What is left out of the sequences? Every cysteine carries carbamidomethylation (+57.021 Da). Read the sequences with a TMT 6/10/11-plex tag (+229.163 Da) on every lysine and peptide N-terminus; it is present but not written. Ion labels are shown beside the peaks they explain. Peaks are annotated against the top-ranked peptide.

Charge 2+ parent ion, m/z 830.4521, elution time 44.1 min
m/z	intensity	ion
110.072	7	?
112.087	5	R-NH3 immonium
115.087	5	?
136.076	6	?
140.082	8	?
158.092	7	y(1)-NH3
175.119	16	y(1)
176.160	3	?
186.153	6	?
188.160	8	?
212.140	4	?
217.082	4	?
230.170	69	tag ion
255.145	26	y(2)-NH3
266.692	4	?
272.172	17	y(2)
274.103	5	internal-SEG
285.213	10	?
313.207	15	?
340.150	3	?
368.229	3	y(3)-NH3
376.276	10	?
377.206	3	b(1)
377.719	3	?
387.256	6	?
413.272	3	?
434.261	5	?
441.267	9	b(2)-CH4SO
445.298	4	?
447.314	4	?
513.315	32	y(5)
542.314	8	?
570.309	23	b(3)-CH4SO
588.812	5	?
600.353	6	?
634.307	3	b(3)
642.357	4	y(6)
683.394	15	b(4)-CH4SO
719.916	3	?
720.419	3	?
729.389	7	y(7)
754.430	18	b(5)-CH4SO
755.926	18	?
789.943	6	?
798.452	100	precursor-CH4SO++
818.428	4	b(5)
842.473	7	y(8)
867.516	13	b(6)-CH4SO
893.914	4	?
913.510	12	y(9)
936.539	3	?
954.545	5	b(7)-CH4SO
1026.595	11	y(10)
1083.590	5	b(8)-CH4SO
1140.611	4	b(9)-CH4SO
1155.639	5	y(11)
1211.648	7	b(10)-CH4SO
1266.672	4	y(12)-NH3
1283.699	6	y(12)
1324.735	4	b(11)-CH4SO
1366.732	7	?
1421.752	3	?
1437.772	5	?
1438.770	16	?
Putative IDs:
#1 M[Oxidation]QELALSEGALPR (99%)
PTMs: oxidation on M1
Formula: C68[13C]4H123N18[15N]O23S
Calculated monoisotopic mass: 1658.8864 Da
Mass error: +1.9 ppm
Matched intensity: 69%
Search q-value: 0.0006
Source protein: DnaJ heat shock protein family (Hsp40) member C13 (Dnajc13, D4AFX7)
Residues: 600-612
Neutral mass: 1658.890 Da
Order taken from the database: G9-L11

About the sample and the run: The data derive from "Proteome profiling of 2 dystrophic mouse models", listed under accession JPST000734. The sample under study is from Mus musculus. Sample conditions: strain: C57BL/6 background; material: tibialis anterior muscle; health: mixed: healthy and Duchenne muscular dystrophy models; time: 16 weeks of age; multiplexed genotypes: wild type, mdx, mdx52 (3 mice each); fraction: IEF fraction 48. Protease: trypsin. These are HCD spectra acquired on Q Exactive.